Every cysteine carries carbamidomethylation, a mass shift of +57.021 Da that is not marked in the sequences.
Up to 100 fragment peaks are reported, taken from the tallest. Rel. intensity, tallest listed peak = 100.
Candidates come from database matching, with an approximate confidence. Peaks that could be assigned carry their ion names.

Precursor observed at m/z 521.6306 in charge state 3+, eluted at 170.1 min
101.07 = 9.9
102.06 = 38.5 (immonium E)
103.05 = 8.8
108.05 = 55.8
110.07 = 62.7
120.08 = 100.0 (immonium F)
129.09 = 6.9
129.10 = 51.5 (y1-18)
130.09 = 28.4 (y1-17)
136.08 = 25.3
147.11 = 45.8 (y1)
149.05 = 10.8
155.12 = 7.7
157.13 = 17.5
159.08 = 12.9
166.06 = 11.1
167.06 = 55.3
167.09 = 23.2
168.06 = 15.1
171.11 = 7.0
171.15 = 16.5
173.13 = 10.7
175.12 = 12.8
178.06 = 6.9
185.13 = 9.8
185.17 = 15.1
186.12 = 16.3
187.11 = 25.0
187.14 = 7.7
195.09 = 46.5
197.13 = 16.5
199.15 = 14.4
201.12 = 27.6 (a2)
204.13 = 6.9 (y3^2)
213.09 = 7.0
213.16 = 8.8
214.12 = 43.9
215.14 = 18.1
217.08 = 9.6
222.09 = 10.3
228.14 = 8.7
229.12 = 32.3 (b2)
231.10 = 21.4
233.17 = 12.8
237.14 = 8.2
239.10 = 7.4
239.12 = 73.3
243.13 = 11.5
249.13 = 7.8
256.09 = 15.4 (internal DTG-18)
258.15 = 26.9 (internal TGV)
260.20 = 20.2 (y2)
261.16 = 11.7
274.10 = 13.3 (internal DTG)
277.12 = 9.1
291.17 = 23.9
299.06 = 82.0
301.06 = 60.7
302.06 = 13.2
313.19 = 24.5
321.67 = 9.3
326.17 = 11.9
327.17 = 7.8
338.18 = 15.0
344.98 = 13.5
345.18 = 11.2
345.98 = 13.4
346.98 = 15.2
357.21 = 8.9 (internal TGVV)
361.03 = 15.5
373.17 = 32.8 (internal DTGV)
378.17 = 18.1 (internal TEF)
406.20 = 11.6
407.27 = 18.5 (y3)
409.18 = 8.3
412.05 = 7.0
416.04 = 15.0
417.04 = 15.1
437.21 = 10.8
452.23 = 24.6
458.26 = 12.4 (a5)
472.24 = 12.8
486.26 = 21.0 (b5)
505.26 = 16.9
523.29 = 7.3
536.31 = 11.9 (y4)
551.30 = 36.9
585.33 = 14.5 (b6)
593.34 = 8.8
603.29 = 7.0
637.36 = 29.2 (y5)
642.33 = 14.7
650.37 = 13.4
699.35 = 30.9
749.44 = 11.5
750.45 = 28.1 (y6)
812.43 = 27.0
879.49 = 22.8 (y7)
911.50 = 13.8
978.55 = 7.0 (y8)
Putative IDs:
- IDTGVVVELTEFLK (0.99)
Modified residues: none
Molecular formula: C72H119N15O23
Precursor mass error: +6.2 ppm
Bonds covered: 10 of 13
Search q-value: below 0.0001
Source protein: Dihydrolipoamide dehydrogenase-binding protein of pyruvate dehydrogenase complex (PDX1, Q5AKV6)
Location: 209-222
Protein's organism: Candida albicans
Neutral mass: 1561.870 Da
Probably co-isolated: THVNVVVIGHVDSGK [z=3] - b2 239.12, y3 291.17, b3 338.18, y4 406.20, b4 452.23, y5 505.26, b5 551.30, y6 642.33, b6 650.37, y7 699.35, b7 749.44, y8 812.43, y9 911.50

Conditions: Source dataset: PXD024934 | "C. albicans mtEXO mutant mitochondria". Sample source (organism): Candida albicans. Experimental condition: material: isolated mitochondria; extract: FASP trypsin digest. Proteins were proteolysed with trypsin. Fragmentation: HCD; instrument: LTQ Orbitrap Elite.